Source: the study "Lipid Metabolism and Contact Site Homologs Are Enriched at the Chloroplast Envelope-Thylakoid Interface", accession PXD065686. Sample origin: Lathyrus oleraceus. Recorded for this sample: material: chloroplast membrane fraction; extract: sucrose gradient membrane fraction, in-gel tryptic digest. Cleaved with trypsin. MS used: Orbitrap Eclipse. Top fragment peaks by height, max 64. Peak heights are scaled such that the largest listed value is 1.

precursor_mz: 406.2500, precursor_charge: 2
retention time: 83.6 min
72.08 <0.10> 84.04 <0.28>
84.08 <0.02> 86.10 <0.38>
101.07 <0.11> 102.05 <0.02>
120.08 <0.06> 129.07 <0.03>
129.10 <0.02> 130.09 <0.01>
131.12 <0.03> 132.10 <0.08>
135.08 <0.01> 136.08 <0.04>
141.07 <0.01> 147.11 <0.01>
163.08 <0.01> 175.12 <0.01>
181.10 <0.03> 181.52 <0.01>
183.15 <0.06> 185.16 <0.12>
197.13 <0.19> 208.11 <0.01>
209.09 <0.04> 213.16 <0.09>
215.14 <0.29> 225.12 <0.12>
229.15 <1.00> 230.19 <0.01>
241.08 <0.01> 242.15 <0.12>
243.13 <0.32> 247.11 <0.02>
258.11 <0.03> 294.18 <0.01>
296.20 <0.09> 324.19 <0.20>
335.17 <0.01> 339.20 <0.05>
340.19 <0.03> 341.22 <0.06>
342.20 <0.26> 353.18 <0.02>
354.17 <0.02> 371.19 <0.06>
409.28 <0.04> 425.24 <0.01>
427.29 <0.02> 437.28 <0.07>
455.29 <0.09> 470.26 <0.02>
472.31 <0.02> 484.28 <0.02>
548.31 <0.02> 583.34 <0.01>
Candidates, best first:
* ELVLQPL (prob. 99%)
Mods: none
Theoretical neutral mass: 810.4851 Da
Mass error: +0.4 ppm
Matched intensity: 79%
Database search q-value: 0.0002
Protein match: Beta-glucosidase-like sfr2 (KIW84_040807, A0A9D4X830)
Neutral mass: 810.485 Da
Order not fixed by the main ion series: E1-L2
Ions assigned:
229.15 y2
86.10 imm. L/I
243.13 b2
215.14 a2
84.04 imm. E-18
342.20 b3
324.19 b3-18
185.16 int LV-28
242.15 int LQ
225.12 b2-18
101.07 imm. Q
72.08 imm. V
213.16 int LV
455.29 b4
132.10 y1
437.28 b4-18
341.22 int VLQ
339.20 y3-18
340.19 y3-17
102.05 a1
427.29 a4
583.34 b5